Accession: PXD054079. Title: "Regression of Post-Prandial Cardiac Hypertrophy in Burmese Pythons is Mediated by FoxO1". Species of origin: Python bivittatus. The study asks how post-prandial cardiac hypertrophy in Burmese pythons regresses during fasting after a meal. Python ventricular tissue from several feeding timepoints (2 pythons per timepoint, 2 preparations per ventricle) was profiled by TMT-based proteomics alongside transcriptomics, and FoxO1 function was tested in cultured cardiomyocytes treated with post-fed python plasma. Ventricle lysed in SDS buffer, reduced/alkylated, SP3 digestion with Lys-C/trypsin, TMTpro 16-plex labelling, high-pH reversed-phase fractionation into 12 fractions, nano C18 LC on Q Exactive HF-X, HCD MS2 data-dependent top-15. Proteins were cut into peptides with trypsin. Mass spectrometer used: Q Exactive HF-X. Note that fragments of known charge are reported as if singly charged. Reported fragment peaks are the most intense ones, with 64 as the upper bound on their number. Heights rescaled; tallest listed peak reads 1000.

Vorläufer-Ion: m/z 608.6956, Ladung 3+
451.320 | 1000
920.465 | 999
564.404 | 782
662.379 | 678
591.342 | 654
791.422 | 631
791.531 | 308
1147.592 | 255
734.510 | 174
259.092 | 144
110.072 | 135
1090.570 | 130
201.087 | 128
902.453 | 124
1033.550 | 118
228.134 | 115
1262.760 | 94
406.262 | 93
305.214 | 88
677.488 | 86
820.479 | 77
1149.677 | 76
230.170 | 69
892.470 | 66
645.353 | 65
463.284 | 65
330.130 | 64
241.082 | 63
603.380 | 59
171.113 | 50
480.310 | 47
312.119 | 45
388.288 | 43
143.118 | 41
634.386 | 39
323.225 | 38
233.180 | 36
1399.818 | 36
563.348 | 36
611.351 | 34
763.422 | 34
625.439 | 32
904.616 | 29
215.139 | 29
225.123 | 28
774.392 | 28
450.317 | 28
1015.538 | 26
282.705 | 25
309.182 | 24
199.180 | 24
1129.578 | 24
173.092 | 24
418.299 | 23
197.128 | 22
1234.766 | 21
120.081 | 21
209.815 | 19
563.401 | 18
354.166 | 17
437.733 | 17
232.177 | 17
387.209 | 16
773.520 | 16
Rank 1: [TMTpro]-TGQAEELGGLLK[TMTpro]
Match confidence: high, 99%
Mods: a TMTpro tag on the N-terminus and a TMTpro tag on K12
Molecular formula: C68[13C]14H140N16[15N]4O25
Mass error: +0.0 ppm
From protein: 26S proteasome non-ATPase regulatory subunit 11 (PSMD11, A0A9F2Q306)
Position in protein: 60-71
Order not fixed by the main ion series: none
Peak assignments:
143.118,internal LG-CO
171.113,internal LG
173.092,internal AE-CO
201.087,internal AE
228.134,internal LGG
241.082,internal EE-H2O
259.092,internal EE
282.705,y2++
305.214,whole tag
312.119,internal AEE-H2O
330.130,internal AEE
406.262,b1
451.320,y1
463.284,b2
563.348,a3
564.404,y2
591.342,b3
634.386,a4
645.353,b4-NH3
662.379,b4
677.488,y3
734.510,y4
763.422,a5
774.392,b5-NH3
791.422,b5
791.531,y5
892.470,a6
902.453,b6-H2O
904.616,y6
920.465,b6
1015.538,b7-H2O
1033.550,b7
1090.570,b8
1129.578,b9-H2O
1147.592,b9